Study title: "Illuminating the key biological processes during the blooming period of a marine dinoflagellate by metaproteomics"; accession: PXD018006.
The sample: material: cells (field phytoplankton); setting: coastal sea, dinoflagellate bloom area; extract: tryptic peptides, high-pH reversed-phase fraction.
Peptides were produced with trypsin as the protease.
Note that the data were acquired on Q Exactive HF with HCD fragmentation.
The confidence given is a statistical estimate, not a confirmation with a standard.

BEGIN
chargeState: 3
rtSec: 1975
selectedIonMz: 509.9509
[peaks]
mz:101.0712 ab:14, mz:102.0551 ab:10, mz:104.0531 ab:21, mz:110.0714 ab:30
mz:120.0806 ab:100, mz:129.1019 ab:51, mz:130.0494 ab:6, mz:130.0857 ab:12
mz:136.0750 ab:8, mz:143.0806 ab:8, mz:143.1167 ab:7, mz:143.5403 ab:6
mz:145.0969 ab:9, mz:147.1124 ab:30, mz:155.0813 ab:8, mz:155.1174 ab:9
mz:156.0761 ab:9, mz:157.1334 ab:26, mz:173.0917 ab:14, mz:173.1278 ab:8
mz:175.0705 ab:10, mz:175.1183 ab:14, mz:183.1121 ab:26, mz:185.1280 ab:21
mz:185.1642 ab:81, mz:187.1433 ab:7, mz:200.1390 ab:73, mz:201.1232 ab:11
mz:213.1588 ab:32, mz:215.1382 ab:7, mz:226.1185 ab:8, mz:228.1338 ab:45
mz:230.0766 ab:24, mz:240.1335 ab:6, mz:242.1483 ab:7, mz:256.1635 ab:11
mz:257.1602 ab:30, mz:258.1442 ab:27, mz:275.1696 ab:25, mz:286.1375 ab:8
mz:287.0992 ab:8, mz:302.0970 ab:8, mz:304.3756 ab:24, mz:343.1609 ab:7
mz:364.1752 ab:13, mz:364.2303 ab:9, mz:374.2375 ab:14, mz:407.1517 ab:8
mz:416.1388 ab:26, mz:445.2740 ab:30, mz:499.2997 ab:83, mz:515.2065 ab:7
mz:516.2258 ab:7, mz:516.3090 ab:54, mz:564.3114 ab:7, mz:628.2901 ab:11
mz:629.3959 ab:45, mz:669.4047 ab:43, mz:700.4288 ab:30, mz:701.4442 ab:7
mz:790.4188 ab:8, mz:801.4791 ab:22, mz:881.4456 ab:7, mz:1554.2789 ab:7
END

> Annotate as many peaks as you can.
- imm Q, 101.0712
- imm E, 102.0551
- y1-H2O+, 129.1019
- y1-NH3+, 130.0857
- y1+, 147.1124
- a2+, 185.1642
- b2+, 213.1588
- internal AAV, 242.1483
- internal ALA, 256.1635
- y2-H2O+, 257.1602
- y2-NH3+, 258.1442
- y2+, 275.1696
- internal GEV, 286.1375
- internal NDG, 287.0992
- internal DGE, 302.0970
- internal IND, 343.1609
- y3+, 374.2375
- internal NDGE, 416.1388
- y4+, 445.2740
- y5+, 516.3090
- b6+, 628.2901
- y6+, 629.3959
- y7+, 700.4288
- y8+, 801.4791

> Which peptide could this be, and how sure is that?
VINDGEVTALAAVQK
Estimated confidence: 99%
Other possibilities: none close